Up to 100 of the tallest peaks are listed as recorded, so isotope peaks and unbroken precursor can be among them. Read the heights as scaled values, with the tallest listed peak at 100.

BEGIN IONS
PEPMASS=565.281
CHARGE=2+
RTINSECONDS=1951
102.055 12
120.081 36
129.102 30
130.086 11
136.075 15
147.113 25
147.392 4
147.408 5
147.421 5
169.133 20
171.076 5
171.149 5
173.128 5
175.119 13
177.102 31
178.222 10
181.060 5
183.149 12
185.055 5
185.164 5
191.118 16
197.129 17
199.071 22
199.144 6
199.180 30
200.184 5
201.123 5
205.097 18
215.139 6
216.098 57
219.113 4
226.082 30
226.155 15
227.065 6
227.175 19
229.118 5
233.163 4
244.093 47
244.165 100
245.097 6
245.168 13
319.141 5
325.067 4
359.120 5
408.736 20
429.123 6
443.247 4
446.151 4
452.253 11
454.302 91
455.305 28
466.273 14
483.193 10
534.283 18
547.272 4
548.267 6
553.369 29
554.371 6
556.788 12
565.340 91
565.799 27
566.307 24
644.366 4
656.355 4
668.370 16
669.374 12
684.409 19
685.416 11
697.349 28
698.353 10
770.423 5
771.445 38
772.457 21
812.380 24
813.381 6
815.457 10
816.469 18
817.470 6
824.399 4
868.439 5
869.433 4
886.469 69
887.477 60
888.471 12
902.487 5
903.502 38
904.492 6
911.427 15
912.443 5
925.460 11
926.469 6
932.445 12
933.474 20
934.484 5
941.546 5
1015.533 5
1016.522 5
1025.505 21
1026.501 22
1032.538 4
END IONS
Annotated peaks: y1 = 147.113 | y2 = 244.165 | y4 = 454.302 | y5 = 553.369 | y6 = 684.409 | y7 = 771.445 | y8 = 886.469 | b2 = 244.093 | b3 = 359.120 | b4 = 446.151 | y1-18 = 129.102 | y1-17 = 130.086 | y2-18 = 226.155 | b2-18 = 226.082 | b2-17 = 227.065 | b4-17 = 429.123 | a2 = 216.098 | int VP-28 = 169.133 | int VP = 197.129 | Imm-E = 102.055 | b2 iso1 = 245.097 | y2 iso1 = 245.168 | y4 iso1 = 455.305 | y5 iso1 = 554.371 | y6 iso1 = 685.416 | y7 iso1 = 772.457 | y8 iso1 = 887.477 | y8 iso2 = 888.471
Best hit: NEDSMVPLPK
Confidence: 99%
Modified residues: none; Molecular formula: C48H80N12O17S; Precursor neutral mass: 1128.547 Da; Termini: one end was not made by the enzyme; Order taken from the database: N1-E2, P7-L8

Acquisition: Acquisition: HCD on Orbitrap Fusion ETD. Sample: chemically synthesised peptides.